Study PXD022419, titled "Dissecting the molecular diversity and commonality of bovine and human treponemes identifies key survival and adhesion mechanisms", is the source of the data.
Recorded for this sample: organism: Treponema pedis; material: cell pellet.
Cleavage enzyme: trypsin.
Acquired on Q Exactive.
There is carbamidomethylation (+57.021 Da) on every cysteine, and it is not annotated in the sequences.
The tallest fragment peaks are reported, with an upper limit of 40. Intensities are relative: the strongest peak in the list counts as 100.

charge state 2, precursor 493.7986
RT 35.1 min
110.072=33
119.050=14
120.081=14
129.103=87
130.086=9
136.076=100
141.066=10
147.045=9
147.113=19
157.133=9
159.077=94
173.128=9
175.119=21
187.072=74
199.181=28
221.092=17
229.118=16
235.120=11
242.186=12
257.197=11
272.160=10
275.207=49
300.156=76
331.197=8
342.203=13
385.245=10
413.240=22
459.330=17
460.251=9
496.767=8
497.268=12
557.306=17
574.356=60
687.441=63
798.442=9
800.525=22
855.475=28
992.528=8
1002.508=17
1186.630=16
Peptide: DALIDAIKK (prob. 99%)
Mods: none
Calculated monoisotopic mass: 985.5808 Da
Precursor mass error: +1.9 ppm
Backbone bonds with an ion: 6 of 8
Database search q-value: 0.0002
Source protein: 5'-nucleotidase (TPE_0395, S6A2R0)
Order taken from the database: D1-A2, A6-I7
Assignments: y1 at 147.11, y2 at 275.21, y4 at 459.33, y5 at 574.36, y6 at 687.44, y7 at 800.53, b2 at 187.07, b3 at 300.16, b4 at 413.24, y1-H2O at 129.10, y1-NH3 at 130.09, y2-H2O at 257.20, a2 at 159.08, a3 at 272.16, a4 at 385.25, internal ID at 229.12, internal IK at 242.19, internal LID at 342.20
Probable second peptide in the scan: YGAPPHGGIAPGLDR, 3+, precursor 493.26. Ions: y1 at 175.12, b2 at 221.09, y4 at 460.25, y5 at 557.31, y8 at 798.44, y9 at 855.48, y10 at 992.53, y12 at 1186.63